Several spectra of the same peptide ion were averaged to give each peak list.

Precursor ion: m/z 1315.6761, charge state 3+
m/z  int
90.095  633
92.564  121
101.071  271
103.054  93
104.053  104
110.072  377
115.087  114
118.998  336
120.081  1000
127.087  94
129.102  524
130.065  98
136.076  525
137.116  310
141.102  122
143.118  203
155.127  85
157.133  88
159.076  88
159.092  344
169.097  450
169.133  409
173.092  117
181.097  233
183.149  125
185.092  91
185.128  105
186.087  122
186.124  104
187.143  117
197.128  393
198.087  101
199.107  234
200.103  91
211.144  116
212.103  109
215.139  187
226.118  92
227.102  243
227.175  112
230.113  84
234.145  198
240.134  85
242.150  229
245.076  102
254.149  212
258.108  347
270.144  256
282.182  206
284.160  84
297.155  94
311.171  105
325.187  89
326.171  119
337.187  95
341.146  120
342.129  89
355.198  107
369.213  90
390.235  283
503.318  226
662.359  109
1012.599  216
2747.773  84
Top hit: LTAGEMQGGCFTISSIGGLGTTHFAPIVN[Deamidated]APEVAILGVSK
How sure: 0.60
Peak labels: 101.07: Imm-Q; 104.05: Imm-M; 110.07: Imm-H; 120.08: Imm-F; 129.10: y1-H2O; 187.14: a2; 197.13: b2-H2O; 212.10: int(TAG-H2O); 215.14: b2; 230.11: int(TAG); 234.15: y2; 258.11: int(AGE); 282.18: int(API); 325.19: b4-H2O; 326.17: int(PEV); 390.24: y4; 503.32: y5; 1012.60: y10

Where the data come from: The sample comes from Escherichia coli. Fragmentation | HCD.